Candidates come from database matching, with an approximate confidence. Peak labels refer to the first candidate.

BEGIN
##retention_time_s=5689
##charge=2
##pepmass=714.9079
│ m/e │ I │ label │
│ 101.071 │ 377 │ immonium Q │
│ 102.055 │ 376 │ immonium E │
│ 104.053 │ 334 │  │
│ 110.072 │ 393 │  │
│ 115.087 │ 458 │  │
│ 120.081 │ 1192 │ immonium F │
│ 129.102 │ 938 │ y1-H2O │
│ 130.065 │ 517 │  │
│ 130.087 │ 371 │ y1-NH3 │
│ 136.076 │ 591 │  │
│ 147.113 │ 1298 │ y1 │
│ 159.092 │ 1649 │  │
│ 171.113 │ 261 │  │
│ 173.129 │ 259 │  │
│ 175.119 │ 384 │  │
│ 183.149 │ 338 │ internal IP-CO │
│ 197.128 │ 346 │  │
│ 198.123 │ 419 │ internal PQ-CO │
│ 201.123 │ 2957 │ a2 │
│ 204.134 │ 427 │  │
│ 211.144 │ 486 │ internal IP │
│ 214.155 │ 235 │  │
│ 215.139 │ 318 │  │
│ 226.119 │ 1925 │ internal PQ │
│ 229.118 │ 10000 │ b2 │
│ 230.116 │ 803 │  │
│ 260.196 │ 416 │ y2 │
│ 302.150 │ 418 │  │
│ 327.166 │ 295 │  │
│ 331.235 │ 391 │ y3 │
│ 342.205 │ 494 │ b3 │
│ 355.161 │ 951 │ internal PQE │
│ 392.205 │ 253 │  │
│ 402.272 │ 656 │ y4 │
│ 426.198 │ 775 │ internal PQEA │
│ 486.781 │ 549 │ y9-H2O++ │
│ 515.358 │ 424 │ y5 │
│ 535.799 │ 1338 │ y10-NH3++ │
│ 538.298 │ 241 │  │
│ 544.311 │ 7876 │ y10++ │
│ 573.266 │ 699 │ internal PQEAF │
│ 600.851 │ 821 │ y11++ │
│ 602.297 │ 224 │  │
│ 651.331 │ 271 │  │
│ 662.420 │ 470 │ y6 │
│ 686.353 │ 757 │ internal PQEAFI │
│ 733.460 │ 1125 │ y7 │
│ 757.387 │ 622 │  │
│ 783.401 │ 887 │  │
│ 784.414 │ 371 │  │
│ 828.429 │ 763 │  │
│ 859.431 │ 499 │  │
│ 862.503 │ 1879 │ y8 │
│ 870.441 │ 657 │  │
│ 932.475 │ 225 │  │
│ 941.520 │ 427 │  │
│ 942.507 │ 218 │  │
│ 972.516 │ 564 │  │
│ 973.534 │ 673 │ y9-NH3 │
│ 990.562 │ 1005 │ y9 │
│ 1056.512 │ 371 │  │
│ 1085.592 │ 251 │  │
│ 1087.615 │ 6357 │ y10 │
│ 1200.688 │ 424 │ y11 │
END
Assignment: VEIPQEAFIAALK [0.99]
PTMs: none
Molecular formula: C67H109N15O19
Theoretical neutral mass: 1427.8024 Da
Error: -0.8 ppm
Intensity explained: 77%
Backbone bonds with an ion: 11 of 12
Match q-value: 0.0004
Precursor neutral mass: 1427.801 Da

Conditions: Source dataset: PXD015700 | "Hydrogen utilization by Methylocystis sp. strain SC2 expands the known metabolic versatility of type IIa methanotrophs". This sample is of Methylocystis hydrogenophila origin. Sample conditions: strain: SC2; material: cells. The digestion used trypsin. Mass spectrometer: Q Exactive.